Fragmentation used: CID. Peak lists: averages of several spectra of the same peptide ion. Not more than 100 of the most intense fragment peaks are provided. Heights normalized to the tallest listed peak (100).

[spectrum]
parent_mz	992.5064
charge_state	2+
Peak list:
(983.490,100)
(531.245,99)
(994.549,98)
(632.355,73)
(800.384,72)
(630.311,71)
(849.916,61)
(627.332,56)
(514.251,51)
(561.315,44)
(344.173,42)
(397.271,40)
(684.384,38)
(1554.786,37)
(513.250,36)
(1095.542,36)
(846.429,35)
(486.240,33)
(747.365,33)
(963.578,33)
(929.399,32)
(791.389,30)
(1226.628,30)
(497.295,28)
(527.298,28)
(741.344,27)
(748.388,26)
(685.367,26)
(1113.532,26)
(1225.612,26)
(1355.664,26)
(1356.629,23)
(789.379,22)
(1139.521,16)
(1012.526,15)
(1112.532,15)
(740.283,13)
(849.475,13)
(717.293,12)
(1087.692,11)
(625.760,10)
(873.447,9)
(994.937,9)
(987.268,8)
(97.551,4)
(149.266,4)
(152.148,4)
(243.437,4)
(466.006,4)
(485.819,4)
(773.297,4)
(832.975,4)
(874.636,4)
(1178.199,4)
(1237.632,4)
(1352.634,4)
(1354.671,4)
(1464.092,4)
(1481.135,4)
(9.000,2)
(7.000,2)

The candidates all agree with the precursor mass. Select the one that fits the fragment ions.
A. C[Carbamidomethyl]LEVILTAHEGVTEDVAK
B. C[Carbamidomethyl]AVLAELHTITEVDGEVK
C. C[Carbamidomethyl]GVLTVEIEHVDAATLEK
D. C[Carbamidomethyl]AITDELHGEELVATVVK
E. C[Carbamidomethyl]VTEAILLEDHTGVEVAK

Answer: C, C[Carbamidomethyl]GVLTVEIEHVDAATLEK.

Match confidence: 0.99
Peak identities:
561.315: y5
632.355: y6
747.365: y7
846.429: y8
983.490: y9
1112.532: y10
1225.612: y11
1354.671: y12
1554.786: y14
531.245: b5
630.311: b6
1237.632: b11
1352.634: b12
1095.542: y10-NH3
513.250: b5-H2O
741.344: b7-H2O
789.379: b15-H2O++
344.173: int. TLE
1226.628: y11 isotope